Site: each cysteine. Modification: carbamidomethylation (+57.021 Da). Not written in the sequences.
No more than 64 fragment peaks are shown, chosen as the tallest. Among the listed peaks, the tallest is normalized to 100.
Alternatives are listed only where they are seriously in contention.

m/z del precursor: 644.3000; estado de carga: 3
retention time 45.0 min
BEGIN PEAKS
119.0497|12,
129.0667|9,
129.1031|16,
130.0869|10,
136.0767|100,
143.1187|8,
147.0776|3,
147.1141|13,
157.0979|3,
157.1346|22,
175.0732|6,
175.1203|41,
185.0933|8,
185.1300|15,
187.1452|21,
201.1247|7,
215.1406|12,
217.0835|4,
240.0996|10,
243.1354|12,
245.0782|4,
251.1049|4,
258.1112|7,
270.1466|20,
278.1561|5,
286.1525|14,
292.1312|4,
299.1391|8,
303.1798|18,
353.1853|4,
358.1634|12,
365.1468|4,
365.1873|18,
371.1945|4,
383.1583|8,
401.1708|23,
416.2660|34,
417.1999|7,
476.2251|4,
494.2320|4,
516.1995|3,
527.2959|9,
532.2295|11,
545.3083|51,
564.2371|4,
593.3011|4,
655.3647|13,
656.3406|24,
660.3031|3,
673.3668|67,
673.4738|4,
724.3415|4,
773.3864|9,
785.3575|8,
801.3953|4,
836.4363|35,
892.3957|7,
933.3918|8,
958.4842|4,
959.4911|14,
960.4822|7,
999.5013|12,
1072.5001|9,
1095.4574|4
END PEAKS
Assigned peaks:
175.1203 → y1
303.1798 → y2
416.2660 → y3
545.3083 → y4
673.3668 → y5
836.4363 → y6
999.5013 → y7
175.0732 → b2
417.1999 → b4
532.2295 → b5
1095.4574 → b10
286.1525 → y2-NH3
527.2959 → y4-H2O
655.3647 → y5-H2O
656.3406 → y5-NH3
270.1466 → b3-H2O
147.0776 → a2
157.0979 → internal-PS-CO
185.0933 → internal-PS
201.1247 → internal-SL
215.1406 → internal-LE-CO
217.0835 → internal-TD
240.0996 → internal-QE-H2O
243.1354 → internal-LE
245.0782 → internal-ED
258.1112 → internal-QE
292.1312 → internal-YQ
353.1853 → internal-QEL-H2O
358.1634 → internal-LED
371.1945 → internal-QEL
401.1708 → internal-DPST
564.2371 → internal-PSTDY
136.0767 → immonium Y
Candidates:
#1 SSLEDPSTDYYQELQR [99%]
Monoisotopic mass: 1929.8592 Da | Bond coverage: 10 of 15 | Protein: Mucin-1 (MUC1, P15941) | Protein's organism: Homo sapiens | Precursor neutral mass: 1929.878 Da

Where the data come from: Sample species: Homo sapiens. Fragmentation by HCD.